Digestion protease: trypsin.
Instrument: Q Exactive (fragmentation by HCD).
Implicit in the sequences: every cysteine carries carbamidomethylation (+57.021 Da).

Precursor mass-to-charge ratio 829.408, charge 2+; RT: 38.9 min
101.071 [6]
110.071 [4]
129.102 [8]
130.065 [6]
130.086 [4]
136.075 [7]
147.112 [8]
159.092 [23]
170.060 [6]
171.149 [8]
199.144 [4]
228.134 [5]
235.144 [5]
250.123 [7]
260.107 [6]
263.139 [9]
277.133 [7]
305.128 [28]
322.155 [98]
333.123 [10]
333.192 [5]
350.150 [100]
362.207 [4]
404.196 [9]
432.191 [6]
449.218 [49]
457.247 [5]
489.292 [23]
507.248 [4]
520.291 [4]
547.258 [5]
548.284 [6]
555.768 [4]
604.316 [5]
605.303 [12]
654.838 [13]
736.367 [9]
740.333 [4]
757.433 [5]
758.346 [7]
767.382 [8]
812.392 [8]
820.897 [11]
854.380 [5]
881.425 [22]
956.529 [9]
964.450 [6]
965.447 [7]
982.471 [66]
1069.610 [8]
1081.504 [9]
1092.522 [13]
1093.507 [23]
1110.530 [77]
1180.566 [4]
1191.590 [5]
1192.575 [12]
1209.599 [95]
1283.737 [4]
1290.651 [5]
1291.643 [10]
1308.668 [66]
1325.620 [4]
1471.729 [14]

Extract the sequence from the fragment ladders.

Precursor neutral mass is 1656.801 Da (m/z 829.408, charge state 2+).

y series | from C-terminus | start H2O + H+ (19.018):
y1 147.112: +128.094 = K
y2 333.192: +186.080 = W
y3 489.292: +156.100 = R
y4 604.316: +115.024 = D
y5 767.382: +163.066 = Y
y6 881.425: +114.043 = N
y7 982.471: +101.046 = T
y8 1110.530: +128.059 = Q
y9 1209.599: +99.069 = V
y10 1308.668: +99.069 = V
y11 1471.729: +163.061 = Y
Mass difference, last y ion to MH+: 186.08 = W

b series (read from the N-terminus; start 1.007, a proton):
b2 350.150: +349.143 = a gap consistent with W + Y
b3 449.218: +99.068 = V
b4 548.284: +99.066 = V
b? 1325.620: +777.336 = an unresolved gap
Delta (MH+ - H2O - last b): 314.18 = a gap consistent with K + W

The assignment is WYVVQTNYDRWK, and calculation gives its mass as 1656.805 Da.

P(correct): 0.99
Fragment assignments: imm(Q) = 101.071 | y1-H2O = 129.102 | y1-NH3 = 130.086 | imm(Y) = 136.075 | y1 = 147.112 | imm(W) = 159.092 | internal-VV-CO = 171.149 | internal-VV = 199.144 | internal-VQ = 228.134 | internal-YV-CO = 235.144 | internal-YV = 263.139 | a2 = 322.155 | y2 = 333.192 | b2 = 350.150 | internal-YVV = 362.207 | b3 = 449.218 | y3 = 489.292 | a4 = 520.291 | y8-NH3++ = 547.258 | b4 = 548.284 | y8++ = 555.768 | y4 = 604.316 | y9++ = 605.303 | y10++ = 654.838 | y11++ = 736.367 | y5 = 767.382 | parent-NH3++ = 820.897 | y6 = 881.425 | y7-NH3 = 965.447 | y7 = 982.471 | y8-H2O = 1092.522 | y8-NH3 = 1093.507 | y8 = 1110.530 | y9-H2O = 1191.590 | y9-NH3 = 1192.575 | y9 = 1209.599 | y10-H2O = 1290.651 | y10-NH3 = 1291.643 | y10 = 1308.668 | b10 = 1325.620 | y11 = 1471.729